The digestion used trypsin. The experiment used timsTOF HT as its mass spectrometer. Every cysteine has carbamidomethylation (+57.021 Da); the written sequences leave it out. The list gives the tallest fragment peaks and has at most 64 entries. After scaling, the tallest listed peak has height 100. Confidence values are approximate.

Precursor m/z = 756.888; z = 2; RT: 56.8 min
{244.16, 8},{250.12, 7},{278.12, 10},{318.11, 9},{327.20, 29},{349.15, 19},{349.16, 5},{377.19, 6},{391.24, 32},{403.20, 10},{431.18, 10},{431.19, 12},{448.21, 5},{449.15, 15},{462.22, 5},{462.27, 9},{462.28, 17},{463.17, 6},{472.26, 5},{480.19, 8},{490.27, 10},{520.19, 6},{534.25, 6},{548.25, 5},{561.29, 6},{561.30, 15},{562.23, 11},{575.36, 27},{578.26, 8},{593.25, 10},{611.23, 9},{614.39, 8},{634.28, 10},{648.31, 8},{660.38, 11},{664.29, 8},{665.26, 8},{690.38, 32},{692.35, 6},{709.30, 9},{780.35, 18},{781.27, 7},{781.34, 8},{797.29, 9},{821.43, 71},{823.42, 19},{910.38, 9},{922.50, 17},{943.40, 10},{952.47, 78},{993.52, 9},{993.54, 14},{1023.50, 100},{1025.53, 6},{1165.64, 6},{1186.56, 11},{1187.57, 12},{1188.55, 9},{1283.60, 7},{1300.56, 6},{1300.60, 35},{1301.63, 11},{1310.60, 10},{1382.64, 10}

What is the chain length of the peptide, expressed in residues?
13 residues.

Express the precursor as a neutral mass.
Multiplying (m/z − 1.00728) by 2 gives a neutral mass of 1511.761 Da.

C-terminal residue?
Lysine [K].

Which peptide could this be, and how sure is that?
LVNYAMMDALFPK
Assignment confidence: high, 99%

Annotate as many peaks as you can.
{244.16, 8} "y2",{250.12, 7} "unassigned",{278.12, 10} "unassigned",{318.11, 9} "internal-MDA",{327.20, 29} "b3",{349.15, 19} "internal-NYA",{349.16, 5} "unassigned",{377.19, 6} "unassigned",{391.24, 32} "y3",{403.20, 10} "unassigned",{431.18, 10} "unassigned",{431.19, 12} "internal-MDAL",{448.21, 5} "unassigned",{449.15, 15} "internal-AMMD",{462.22, 5} "unassigned",{462.27, 9} "unassigned",{462.28, 17} "unassigned",{463.17, 6} "unassigned",{472.26, 5} "b4-H2O",{480.19, 8} "internal-NYAM",{490.27, 10} "b4",{520.19, 6} "unassigned",{534.25, 6} "unassigned",{548.25, 5} "unassigned",{561.29, 6} "unassigned",{561.30, 15} "b5",{562.23, 11} "unassigned",{575.36, 27} "y5",{578.26, 8} "unassigned",{593.25, 10} "unassigned",{611.23, 9} "unassigned",{614.39, 8} "unassigned",{634.28, 10} "unassigned",{648.31, 8} "unassigned",{660.38, 11} "unassigned",{664.29, 8} "unassigned",{665.26, 8} "unassigned",{690.38, 32} "y6",{692.35, 6} "b6",{709.30, 9} "unassigned",{780.35, 18} "unassigned",{781.27, 7} "unassigned",{781.34, 8} "unassigned",{797.29, 9} "unassigned",{821.43, 71} "y7",{823.42, 19} "unassigned",{910.38, 9} "unassigned",{922.50, 17} "unassigned",{943.40, 10} "unassigned",{952.47, 78} "y8",{993.52, 9} "unassigned",{993.54, 14} "unassigned",{1023.50, 100} "y9",{1025.53, 6} "unassigned",{1165.64, 6} "unassigned",{1186.56, 11} "y10",{1187.57, 12} "y10+i",{1188.55, 9} "unassigned",{1283.60, 7} "y11-NH3",{1300.56, 6} "unassigned",{1300.60, 35} "y11",{1301.63, 11} "unassigned",{1310.60, 10} "unassigned",{1382.64, 10} "y12-NH3"

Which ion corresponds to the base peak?
The peak at m/z 1023.50 is y9: the last 9 residues (AMMDALFPK), charge 1+.